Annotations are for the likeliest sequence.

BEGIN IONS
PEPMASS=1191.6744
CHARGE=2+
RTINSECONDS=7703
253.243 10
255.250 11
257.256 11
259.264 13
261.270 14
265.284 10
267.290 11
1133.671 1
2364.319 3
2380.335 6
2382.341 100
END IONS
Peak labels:
- 1133.671: y7
- 2382.341: prec
Matches:
* [TMTpro]-QFASQANVVGPWIQTK[TMTpro], 60%
Precursor neutral mass: 2381.334 Da

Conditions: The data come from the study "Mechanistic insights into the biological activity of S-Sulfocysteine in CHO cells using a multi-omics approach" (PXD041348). Origin (species): Cricetulus griseus. Conditions of this sample: run type: fraction series; strain: CHO-K1 GS; material: cells; extract: tryptic peptides, high pH reversed-phase fraction; fraction: fraction 4. Peptides were generated by digestion with trypsin. Instrument used: timsTOF Pro.